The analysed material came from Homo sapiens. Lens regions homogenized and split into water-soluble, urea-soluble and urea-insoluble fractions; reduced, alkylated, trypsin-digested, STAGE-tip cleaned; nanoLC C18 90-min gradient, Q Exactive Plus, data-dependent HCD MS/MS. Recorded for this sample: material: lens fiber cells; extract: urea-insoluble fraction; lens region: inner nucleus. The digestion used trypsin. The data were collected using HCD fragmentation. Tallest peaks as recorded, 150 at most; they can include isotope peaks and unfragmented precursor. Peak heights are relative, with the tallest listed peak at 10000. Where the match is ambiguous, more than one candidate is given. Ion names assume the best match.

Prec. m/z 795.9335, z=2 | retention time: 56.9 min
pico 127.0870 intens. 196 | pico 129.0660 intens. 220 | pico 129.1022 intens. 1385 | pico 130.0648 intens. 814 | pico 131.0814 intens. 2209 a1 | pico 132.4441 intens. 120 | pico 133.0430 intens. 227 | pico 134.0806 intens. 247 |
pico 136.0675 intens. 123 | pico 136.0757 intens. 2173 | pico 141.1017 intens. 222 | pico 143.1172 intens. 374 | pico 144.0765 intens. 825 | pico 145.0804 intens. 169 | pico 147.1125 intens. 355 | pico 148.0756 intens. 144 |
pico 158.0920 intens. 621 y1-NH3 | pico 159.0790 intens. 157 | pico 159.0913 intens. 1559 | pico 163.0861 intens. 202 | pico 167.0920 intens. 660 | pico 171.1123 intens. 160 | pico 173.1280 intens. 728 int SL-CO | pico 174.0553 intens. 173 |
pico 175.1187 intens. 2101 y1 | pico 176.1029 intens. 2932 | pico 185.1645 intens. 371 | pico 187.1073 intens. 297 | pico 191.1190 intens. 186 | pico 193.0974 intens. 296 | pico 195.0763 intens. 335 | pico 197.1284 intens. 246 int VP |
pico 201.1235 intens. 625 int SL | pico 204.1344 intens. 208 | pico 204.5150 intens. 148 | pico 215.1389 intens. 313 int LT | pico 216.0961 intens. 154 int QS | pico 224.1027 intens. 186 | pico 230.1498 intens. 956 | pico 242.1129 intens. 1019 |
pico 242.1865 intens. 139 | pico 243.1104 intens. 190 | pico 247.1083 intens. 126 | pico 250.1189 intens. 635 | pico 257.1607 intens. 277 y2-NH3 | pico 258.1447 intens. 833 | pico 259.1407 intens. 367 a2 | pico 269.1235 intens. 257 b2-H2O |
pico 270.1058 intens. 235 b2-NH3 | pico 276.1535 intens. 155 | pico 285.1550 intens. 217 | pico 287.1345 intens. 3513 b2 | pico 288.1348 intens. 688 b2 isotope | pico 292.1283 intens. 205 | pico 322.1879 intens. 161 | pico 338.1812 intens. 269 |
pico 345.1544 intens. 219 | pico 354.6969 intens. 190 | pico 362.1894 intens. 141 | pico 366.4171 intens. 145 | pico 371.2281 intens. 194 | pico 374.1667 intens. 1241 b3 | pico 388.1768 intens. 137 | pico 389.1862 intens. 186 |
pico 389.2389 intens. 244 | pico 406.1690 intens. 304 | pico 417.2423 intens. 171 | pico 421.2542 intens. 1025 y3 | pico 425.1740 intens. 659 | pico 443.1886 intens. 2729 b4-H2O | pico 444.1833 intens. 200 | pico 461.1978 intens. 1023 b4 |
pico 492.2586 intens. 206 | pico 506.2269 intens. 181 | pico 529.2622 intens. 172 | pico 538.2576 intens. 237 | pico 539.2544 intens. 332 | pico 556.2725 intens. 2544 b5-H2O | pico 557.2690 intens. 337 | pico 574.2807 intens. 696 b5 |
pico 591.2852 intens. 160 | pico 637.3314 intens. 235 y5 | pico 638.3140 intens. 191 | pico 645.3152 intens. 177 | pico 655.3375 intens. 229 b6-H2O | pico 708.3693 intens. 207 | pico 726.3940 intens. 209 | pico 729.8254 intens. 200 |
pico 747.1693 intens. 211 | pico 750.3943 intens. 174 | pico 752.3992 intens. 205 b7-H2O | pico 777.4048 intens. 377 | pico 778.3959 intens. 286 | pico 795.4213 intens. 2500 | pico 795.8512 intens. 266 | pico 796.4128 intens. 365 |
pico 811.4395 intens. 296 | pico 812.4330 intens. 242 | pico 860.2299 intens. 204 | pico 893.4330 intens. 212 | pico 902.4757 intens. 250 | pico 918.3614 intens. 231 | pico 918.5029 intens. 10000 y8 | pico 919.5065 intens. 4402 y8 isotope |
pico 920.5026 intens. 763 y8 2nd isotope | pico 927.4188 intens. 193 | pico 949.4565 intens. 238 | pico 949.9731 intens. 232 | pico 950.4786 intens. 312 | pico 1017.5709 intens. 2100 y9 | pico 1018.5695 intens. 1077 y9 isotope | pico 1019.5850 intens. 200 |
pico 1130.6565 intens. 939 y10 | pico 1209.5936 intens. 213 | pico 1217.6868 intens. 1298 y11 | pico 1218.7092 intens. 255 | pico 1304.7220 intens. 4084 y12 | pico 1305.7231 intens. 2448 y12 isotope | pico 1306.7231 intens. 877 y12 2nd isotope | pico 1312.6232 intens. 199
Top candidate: [Carbamidomethyl]-TQSSLVPALTDFVR
ID confidence: 70%
Observed mass: 1589.852 Da